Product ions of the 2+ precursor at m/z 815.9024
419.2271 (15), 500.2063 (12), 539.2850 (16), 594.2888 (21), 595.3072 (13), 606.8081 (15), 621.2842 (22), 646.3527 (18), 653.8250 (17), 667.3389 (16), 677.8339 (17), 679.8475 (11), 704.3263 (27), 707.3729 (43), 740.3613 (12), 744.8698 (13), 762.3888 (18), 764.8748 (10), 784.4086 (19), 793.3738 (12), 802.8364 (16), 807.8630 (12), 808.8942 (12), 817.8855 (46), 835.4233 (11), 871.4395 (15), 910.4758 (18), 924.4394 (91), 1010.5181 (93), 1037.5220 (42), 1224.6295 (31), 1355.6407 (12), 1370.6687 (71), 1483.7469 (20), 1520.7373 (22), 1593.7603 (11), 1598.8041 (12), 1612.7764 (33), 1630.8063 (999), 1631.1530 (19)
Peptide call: FLM[Oxidation]K[Carboxymethyl]IYDQVQSGK
How sure: 75%
Runners-up: none close
Marked peaks: 419.23 (y4+), 594.29 (b4+), 606.81 (b9++), 646.35 (y6+), 707.37 (b5+), 924.44 (y8+), 1037.52 (y9+), 1370.67 (y11+), 1483.75 (y12+), 1630.81 (p+)

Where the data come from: The analysed material came from Mus musculus. Recorded for this sample: material: kidney. The digestion used trypsin. MS instrument: timsTOF Pro. Where isotope peaks gave a fragment's charge, it was converted to its singly charged m/z.